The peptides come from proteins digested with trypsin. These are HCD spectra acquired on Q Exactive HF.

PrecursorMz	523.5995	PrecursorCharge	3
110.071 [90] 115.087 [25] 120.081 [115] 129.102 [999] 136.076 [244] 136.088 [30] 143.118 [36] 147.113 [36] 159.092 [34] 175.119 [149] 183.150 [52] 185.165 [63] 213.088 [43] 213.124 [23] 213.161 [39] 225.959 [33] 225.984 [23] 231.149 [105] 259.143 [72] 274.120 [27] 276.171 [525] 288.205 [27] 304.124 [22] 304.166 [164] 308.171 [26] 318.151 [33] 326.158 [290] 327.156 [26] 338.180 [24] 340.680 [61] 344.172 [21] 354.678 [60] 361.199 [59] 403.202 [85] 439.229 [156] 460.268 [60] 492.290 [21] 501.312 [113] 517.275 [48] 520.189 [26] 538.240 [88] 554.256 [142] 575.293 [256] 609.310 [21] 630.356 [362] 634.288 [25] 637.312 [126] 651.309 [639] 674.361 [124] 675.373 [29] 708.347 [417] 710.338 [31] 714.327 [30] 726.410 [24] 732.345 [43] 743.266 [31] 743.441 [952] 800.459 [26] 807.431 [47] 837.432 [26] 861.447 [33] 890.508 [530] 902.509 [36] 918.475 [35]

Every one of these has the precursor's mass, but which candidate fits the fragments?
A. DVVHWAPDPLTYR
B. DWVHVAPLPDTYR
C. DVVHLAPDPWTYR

Answer: B
How many b and y ions match? 8 for A, 13 for B and 3 for C.

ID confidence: confident
Ion assignments: y1+ +R at 175.119, y2+ +Y at 338.180, y3+ +T at 439.229, y4+ +D at 554.256, y5+ +P at 651.309, y5++ at 326.158, y7+ +PL at 861.447, b4+ at 538.240, b5+ +V at 637.312, b6+ +A at 708.347, b6++ at 354.678, b7++ +P at 403.202, b8+ +L at 918.475, y5-NH3+ at 634.288, a2+ at 274.120, a5+ at 609.310, int. HVA at 308.171, immonium H at 110.071, immonium Y at 136.076, immonium W at 159.092
Looks chimeric with: HQVEYLGLLENVR/3 at m/z 523.95, with y4+ at 517.275, y5+ at 630.356, y6+ at 743.441, y7+ at 800.459